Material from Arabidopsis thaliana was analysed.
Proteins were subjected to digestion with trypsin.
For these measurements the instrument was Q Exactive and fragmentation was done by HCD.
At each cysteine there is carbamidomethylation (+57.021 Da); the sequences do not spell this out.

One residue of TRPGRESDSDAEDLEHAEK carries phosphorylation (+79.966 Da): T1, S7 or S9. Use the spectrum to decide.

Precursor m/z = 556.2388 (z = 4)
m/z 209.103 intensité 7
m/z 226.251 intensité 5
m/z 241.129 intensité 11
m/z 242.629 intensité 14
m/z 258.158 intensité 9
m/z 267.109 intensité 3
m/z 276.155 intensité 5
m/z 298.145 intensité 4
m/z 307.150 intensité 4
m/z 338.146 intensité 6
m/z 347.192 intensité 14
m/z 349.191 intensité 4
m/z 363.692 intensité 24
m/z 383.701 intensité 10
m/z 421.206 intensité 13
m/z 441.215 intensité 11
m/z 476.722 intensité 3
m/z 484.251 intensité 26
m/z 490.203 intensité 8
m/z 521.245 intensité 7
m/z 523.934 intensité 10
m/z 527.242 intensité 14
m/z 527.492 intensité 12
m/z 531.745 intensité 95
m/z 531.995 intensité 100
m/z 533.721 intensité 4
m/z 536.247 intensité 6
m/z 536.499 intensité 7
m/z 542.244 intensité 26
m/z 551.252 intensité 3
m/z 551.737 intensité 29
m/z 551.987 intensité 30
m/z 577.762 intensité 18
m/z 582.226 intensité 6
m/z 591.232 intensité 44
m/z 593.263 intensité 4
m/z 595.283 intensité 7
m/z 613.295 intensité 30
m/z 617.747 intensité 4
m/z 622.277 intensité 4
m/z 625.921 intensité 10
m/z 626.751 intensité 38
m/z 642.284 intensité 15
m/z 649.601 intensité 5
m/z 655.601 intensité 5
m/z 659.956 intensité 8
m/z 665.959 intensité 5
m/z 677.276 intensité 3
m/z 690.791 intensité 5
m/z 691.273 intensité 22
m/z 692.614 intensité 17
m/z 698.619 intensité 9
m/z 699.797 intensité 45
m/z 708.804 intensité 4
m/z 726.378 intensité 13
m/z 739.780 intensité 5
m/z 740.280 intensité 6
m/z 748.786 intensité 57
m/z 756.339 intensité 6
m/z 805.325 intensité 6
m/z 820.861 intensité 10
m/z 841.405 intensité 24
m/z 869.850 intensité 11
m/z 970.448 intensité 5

The observation of b8²⁺ at 490.203 and y11²⁺ at 622.277 is consistent with S7 and inconsistent with S9. The evidence from b2 at 258.158, b6²⁺ at 349.191 and y17³⁺ at 655.601 fits S7 and not T1. TRPGRES(ph)DSDAEDLEHAEK, modified at S7.

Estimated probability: 0.99
Explained peaks:
* 276.155 = y2
* 347.192 = y3
* 484.251 = y4
* 242.629 = y4²⁺
* 613.295 = y5
* 307.150 = y5²⁺
* 726.378 = y6
* 363.692 = y6²⁺
* 841.405 = y7
* 421.206 = y7²⁺
* 970.448 = y8
* 521.245 = y9²⁺
* 622.277 = y11²⁺
* 655.601 = y17³⁺
* 258.158 = b2
* 349.191 = b6²⁺
* 490.203 = b8²⁺
* 533.721 = b9²⁺
* 591.232 = b10²⁺
* 626.751 = b11²⁺
* 691.273 = b12²⁺
* 748.786 = b13²⁺
* 805.325 = b14²⁺
* 869.850 = b15²⁺
* 625.921 = b16³⁺
* 649.601 = b17³⁺
* 692.614 = b18³⁺
* 595.283 = y5-H2O
* 298.145 = y5-H2O²⁺
* 476.722 = y8-H2O²⁺
* 241.129 = b2-NH3
* 383.701 = b7-H3PO4²⁺
* 441.215 = b8-H3PO4²⁺
* 542.244 = b10-H3PO4²⁺
* 582.226 = b10-H2O²⁺
* 577.762 = b11-H3PO4²⁺
* 617.747 = b11-H2O²⁺
* 642.284 = b12-H3PO4²⁺
* 699.797 = b13-H3PO4²⁺
* 739.780 = b13-H2O²⁺
* 756.339 = b14-H3PO4²⁺
* 820.861 = b15-H3PO4²⁺
* 531.745 = precursor-H3PO4⁴⁺
* 551.737 = precursor-H2O⁴⁺
* 551.987 = precursor-NH3⁴⁺
* 209.103 = int. HA
* 267.109 = int. EH
* 338.146 = int. EHA
* 531.995 = precursor-H3PO4⁴⁺ M+1
* 740.280 = b13-H2O²⁺ M+1